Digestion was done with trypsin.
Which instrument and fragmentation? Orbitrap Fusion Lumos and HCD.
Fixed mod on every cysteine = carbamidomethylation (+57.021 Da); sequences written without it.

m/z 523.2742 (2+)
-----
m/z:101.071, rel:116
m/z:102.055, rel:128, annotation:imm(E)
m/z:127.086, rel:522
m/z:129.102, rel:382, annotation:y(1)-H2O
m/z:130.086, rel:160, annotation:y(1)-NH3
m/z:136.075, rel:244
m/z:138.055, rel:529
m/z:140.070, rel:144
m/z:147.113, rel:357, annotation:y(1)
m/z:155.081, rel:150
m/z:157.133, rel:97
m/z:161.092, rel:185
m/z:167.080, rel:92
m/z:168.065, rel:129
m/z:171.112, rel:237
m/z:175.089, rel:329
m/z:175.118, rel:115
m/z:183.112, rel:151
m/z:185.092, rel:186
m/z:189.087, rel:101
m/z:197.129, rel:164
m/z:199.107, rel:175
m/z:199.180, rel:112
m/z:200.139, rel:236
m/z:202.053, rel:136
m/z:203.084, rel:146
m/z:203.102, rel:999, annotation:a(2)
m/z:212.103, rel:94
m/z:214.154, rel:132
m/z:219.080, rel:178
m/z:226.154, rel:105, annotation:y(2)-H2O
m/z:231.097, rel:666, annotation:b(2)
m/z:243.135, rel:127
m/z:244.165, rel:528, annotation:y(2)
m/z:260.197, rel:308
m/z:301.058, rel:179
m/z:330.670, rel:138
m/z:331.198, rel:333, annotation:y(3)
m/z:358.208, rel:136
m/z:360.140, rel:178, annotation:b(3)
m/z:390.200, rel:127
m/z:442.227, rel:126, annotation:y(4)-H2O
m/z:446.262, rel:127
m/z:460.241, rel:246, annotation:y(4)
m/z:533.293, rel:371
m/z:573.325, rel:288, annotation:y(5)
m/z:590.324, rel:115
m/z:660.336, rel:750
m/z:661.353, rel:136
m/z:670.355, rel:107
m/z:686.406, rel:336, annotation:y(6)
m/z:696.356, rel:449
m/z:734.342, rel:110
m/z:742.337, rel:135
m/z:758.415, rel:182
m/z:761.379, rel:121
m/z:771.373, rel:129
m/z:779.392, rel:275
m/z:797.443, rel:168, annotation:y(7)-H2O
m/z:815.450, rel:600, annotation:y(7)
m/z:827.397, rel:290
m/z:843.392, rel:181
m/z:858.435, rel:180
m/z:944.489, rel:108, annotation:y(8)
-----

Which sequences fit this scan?
1) TEELIESPK (confident)

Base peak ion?
What appears at m/z 203.102 is a(2), namely the first 2 residues (TE), charge 1+, minus CO.